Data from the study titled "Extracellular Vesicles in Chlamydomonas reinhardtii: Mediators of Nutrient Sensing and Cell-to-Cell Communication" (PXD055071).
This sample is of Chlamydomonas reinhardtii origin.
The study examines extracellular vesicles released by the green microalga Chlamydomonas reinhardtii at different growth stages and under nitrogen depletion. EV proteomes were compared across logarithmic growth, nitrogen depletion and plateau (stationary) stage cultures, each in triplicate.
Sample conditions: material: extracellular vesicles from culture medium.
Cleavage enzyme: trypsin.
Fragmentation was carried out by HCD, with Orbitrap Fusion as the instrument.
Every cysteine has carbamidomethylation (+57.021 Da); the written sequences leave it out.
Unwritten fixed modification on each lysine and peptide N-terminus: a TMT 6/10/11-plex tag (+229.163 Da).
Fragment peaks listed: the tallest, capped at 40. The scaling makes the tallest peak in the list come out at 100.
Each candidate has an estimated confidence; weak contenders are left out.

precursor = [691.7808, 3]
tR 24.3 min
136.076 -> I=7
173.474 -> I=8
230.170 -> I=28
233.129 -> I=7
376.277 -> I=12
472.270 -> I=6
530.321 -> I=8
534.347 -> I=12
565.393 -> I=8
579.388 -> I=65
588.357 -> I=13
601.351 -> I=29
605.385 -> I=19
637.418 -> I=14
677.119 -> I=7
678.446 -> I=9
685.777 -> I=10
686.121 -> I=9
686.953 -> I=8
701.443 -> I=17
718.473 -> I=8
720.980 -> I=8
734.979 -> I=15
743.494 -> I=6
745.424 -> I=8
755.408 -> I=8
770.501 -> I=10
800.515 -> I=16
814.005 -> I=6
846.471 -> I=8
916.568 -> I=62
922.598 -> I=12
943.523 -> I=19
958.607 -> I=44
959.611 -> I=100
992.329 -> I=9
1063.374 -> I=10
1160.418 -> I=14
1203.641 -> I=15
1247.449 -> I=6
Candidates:
1. GSTLIVKPTIASAK: secure, 99%
Molecular formula: C86[13C]12H172N19[15N]3O25; Precursor mass error: +1.4 ppm; Backbone bonds with an ion: 8 of 13; Measured neutral mass: 2072.321 Da; Specificity: one end was not made by the enzyme; Order taken from the database: G1-L4, P8-T9, S12-A13
Explained peaks:
376.277,y(1)
534.347,y(3)
605.385,y(4)
718.473,y(5)
916.568,y(7)
637.418,y(8)^2+
686.953,y(9)^2+
743.494,y(10)^2+
588.357,b(4)
701.443,b(5)
800.515,b(6)
579.388,b(7)^2+
678.446,b(9)^2+
734.979,b(10)^2+
770.501,b(11)^2+
685.777,p-H2O^3+
230.170,whole tag